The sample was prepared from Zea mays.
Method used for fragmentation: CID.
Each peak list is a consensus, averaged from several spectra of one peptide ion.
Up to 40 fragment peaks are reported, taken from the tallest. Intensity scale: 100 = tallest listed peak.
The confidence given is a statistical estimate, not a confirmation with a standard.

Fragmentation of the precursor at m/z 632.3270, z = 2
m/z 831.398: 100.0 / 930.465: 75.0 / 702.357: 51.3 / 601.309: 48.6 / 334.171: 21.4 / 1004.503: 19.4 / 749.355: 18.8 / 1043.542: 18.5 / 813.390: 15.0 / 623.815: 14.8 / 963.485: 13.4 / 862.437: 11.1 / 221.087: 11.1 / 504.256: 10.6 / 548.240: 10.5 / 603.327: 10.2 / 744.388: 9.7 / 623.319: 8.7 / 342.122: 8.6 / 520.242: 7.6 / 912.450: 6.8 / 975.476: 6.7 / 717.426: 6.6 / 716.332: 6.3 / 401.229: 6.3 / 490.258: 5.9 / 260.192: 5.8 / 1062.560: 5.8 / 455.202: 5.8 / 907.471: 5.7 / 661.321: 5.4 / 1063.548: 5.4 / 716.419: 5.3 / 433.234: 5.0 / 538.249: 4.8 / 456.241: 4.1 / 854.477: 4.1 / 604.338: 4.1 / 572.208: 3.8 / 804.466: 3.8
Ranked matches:
  GYLVETPDELK, probability 0.99
Molecular formula: C57H90N12O20; Monoisotopic mass: 1262.6394 Da; Order taken from the database: G1-Y2, D8-E9, L10-K11
Peak annotations: b2 = 221.087, y2 = 260.192, b3 = 334.171, int. PDE = 342.122, b4 = 433.234, int. PDEL = 455.202, y4 = 504.256, y5 = 601.309, precursor-H2O²⁺ = 623.319, precursor-NH3²⁺ = 623.815, y6 = 702.357, y7-H2O = 813.390, y7 = 831.398, y8-H2O = 912.450, y8 = 930.465, y9 = 1043.542